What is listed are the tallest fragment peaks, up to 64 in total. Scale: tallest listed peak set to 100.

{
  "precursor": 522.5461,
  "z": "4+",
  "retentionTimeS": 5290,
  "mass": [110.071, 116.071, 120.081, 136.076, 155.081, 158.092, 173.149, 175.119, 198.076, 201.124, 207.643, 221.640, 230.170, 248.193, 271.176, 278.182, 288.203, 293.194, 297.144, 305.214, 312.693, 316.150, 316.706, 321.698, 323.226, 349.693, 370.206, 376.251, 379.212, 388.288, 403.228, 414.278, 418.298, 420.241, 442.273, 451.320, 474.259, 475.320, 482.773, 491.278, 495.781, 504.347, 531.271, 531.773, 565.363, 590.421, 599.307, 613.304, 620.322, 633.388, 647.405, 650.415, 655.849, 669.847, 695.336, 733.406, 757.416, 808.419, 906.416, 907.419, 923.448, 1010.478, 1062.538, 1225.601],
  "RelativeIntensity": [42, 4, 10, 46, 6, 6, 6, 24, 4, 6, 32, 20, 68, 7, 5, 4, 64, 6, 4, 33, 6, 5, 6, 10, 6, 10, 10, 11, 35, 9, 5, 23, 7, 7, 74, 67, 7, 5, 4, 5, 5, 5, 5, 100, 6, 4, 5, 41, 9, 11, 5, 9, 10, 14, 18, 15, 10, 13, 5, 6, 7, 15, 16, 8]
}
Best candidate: [+304.2071]-EREIDDYIVQAK[+304.2071]
Assignment confidence: confident
Could also be: none
Modifications: a TMTpro tag on the N-terminus and a TMTpro tag on K12
Elemental formula: C80[13C]14H153N19[15N]4O29
Mass error: -0.1 ppm
Explained intensity: 34%
Bonds covered: 6 of 11
Species: Homo sapiens
Precursor neutral mass: 2086.155 Da
Residues whose order the peaks leave open: E1-D5, Q10-A11
Ions assigned:
immonium Y	136.08
tag ion	305.21
y1	451.32
b5++	474.26
y2-H2O	504.35
b6++	531.77
b7++	613.30
y3-NH3	633.39
y3	650.42
b8++	669.85
b6	1062.54
b7	1225.60
Probable co-eluting peptide: [+304.2071]-HISDLYEDLR, charge 3, m/z 522.28; its peaks: y1 175.12, y2 288.20, y3 403.23, y5 695.34, b4 757.42, y6 808.42, y7 923.45, y8 1010.48

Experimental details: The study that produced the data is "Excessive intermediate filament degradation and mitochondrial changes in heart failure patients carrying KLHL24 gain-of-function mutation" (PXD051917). Material from Homo sapiens was analysed. The sample was digested using trypsin. Precursors were fragmented using HCD; instrument: Orbitrap Exploris 480.